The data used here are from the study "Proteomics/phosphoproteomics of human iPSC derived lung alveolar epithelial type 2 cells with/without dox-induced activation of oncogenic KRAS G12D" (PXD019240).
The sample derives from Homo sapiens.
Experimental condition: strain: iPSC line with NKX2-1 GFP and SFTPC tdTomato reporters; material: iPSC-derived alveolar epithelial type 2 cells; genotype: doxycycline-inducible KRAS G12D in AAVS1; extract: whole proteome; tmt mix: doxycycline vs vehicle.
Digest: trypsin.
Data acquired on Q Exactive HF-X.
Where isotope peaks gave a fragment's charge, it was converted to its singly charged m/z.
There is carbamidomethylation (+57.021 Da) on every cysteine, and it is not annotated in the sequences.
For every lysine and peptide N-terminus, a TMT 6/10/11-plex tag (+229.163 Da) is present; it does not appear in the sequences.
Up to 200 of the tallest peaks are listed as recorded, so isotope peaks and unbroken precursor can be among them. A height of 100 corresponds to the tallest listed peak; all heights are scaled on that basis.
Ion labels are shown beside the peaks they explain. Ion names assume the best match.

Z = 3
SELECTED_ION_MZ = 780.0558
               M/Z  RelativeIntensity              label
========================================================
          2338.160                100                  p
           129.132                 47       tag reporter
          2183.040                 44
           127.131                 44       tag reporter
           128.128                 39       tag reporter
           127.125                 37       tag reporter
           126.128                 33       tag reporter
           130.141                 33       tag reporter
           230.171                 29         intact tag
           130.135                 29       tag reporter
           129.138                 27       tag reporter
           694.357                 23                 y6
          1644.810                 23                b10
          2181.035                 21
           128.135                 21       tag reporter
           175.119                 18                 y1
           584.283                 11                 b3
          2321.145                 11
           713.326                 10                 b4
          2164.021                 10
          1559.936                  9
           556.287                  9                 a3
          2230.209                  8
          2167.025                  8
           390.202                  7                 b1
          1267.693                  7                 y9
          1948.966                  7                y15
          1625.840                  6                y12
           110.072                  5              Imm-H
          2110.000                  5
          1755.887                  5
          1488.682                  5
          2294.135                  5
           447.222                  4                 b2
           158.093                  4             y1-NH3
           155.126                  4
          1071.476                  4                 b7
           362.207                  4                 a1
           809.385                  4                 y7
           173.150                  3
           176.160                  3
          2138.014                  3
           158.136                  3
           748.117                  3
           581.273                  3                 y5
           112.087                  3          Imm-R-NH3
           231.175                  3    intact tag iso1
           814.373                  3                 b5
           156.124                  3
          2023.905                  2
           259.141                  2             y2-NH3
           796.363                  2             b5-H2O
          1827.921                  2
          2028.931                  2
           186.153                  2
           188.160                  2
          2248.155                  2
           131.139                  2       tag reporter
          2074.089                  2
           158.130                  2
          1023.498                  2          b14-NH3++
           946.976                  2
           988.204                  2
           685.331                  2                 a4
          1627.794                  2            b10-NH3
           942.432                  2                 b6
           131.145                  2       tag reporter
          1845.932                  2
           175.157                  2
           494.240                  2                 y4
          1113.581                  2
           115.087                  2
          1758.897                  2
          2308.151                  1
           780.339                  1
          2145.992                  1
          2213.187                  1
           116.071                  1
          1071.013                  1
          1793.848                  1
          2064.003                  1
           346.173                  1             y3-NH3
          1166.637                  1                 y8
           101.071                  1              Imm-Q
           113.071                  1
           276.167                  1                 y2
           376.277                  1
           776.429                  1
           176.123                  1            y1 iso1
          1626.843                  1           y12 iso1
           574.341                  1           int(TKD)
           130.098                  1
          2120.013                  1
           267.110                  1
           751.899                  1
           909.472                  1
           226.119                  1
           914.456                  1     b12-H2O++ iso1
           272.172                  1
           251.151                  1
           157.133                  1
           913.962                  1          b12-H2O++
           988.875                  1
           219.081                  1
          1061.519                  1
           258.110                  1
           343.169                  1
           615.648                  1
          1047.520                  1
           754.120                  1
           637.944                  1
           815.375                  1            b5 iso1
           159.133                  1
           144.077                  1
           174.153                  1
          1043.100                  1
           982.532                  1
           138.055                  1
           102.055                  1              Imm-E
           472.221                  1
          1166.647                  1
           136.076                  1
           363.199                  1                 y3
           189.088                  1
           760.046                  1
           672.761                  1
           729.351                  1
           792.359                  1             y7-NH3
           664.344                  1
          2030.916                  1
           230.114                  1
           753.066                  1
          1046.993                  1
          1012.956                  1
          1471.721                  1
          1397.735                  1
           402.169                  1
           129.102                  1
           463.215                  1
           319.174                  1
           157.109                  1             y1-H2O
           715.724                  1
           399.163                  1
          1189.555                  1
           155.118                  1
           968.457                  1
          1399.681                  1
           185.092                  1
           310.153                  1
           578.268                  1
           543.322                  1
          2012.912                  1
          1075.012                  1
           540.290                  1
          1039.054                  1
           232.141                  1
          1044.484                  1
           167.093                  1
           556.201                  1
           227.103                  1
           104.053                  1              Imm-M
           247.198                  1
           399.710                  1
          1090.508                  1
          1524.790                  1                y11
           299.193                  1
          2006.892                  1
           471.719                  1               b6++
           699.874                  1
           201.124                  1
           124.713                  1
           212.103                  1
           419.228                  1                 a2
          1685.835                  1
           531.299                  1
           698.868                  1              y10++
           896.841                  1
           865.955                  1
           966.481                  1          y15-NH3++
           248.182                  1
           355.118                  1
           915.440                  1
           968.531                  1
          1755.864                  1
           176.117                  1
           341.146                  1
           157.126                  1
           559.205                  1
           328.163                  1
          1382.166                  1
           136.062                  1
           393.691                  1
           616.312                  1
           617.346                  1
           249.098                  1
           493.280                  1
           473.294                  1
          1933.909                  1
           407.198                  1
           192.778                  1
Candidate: CGHETQETKDLSMSTR (99%)
PTMs: only the fixed ones
Molecular formula: C89[13C]8H162N26[15N]2O34S2
Mass error: -0.1 ppm
Share of listed intensity explained: 71%
Protein match: Zinc finger protein 330 (ZNF330, Q9Y3S2)
Protein's organism: Homo sapiens
Neutral mass: 2337.146 Da